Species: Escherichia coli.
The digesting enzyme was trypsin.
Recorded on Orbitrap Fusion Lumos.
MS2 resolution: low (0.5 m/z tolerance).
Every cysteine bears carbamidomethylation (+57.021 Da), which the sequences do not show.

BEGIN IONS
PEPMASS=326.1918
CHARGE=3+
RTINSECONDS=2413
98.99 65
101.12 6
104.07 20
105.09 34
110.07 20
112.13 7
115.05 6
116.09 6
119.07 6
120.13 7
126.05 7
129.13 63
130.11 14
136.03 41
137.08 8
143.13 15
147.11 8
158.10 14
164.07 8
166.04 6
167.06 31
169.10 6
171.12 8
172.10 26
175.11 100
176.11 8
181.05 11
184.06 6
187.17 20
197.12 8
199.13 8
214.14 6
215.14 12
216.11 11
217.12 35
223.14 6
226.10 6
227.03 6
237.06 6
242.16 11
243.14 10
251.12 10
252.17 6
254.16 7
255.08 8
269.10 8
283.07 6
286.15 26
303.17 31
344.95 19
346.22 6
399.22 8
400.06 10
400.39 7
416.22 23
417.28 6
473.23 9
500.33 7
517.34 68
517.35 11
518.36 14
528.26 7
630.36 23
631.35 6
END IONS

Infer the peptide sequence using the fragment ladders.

Precursor m/z 326.1918 at 3+ works out to 975.554 Da neutral mass.

The y ladder begins at 19.018 (water plus a proton) and is read from the C-terminus:
y1 175.11: +156.09 = R
y2 303.17: +128.06 = K/Q
y3 416.22: +113.05 = L/I
y4 517.34: +101.12 = T
y5 630.36: +113.02 = L/I
Gap from the last y ion to MH+: 346.20 = a gap consistent with C(+57.02) + W

These steps get as far as [346.20]LTL(K/Q)R, leaving the gaps open. Each L may be isoleucine.

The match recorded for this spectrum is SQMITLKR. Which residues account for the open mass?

346.20 Da is SQM, whose residues add up to 346.131.
Calculated mass 975.554 Da; observed 975.554 Da.

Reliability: very strong
Explained peaks: [(175.11, "y1+"), (303.17, "y2+"), (416.22, "y3+"), (517.34, "y4+"), (630.36, "y5+"), (158.10, "y1-NH3+"), (286.15, "y2-NH3+"), (399.22, "y3-NH3+"), (500.33, "y4-NH3+"), (104.07, "immonium M"), (417.28, "y3+ iso1"), (631.35, "y5+ iso1")]